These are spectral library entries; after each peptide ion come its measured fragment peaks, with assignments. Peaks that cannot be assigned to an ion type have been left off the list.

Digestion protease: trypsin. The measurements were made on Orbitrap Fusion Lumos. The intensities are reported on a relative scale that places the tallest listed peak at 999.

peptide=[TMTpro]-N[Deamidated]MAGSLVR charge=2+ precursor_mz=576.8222
175.119 = 400 [y1]
216.097 = 56 [int(AGS)]
257.160 = 62 [y2-NH3]
274.186 = 93 [y2]
305.215 = 162 [whole tag]
420.241 = 158 [b1]
602.362 = 77 [y6]
622.319 = 74 [b3]
679.339 = 117 [b4]
733.401 = 999 [y7]
738.372 = 60 [a5]
748.362 = 165 [b5-H2O]
766.371 = 363 [b5]
851.461 = 92 [a6]
861.444 = 118 [b6-H2O]
879.456 = 180 [b6]
Conf.: near certain

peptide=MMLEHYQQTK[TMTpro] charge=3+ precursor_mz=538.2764
110.071 = 429 [imm. H]
235.093 = 608 [a2]
263.089 = 213 [b2]
380.192 = 654 [int(LEH)]
430.173 = 179 [int(EHY)]
451.319 = 999 [y1]
511.235 = 224 [int(MLEH)]
543.258 = 132 [int(LEHY)]
546.296 = 156 [y6-NH3++]
552.367 = 809 [y2]
554.806 = 409 [y6++]
610.326 = 109 [y7-H2O++]
619.331 = 109 [y7++]
642.276 = 156 [b5]
663.400 = 282 [y3-NH3]
667.357 = 131 [y8-NH3++]
675.872 = 124 [y8++]
680.427 = 438 [y3]
732.880 = 110 [y9-NH3++]
741.392 = 221 [y9++]
790.477 = 102 [y4-H2O]
791.458 = 330 [y4-NH3]
805.343 = 117 [b6]
808.487 = 337 [y4]
954.519 = 94 [y5-NH3]
971.543 = 336 [y5]
Conf.: near certain

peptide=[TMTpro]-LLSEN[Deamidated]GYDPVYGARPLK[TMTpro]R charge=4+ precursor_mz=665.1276
136.075 = 168 [imm. Y]
217.082 = 25 [int(SE)]
305.214 = 85 [whole tag]
332.108 = 25 [int(SEN[Deamidated])]
390.303 = 75 [a1]
418.298 = 373 [b1]
451.145 = 42 [int(N[Deamidated]GYD)]
487.638 = 881 [y10+++]
525.979 = 48 [y11+++]
531.382 = 292 [b2]
542.848 = 54 [y7-NH3++]
551.363 = 55 [y7++]
599.342 = 91 [y13+++]
618.414 = 167 [b3]
624.380 = 130 [y8-NH3++]
632.893 = 185 [y8++]
682.427 = 96 [y9++]
722.441 = 228 [y10-NH3++]
730.953 = 999 [y10++]
747.457 = 161 [b4]
779.955 = 50 [y11-NH3++]
788.470 = 106 [y11++]
862.482 = 83 [b5]
869.999 = 45 [y12++]
898.508 = 155 [y13++]
919.502 = 161 [b6]
947.518 = 39 [y14-NH3++]
956.021 = 120 [y14++]
1020.546 = 28 [y15++]
1064.060 = 35 [y16++]
1197.592 = 170 [b8]
Conf.: near certain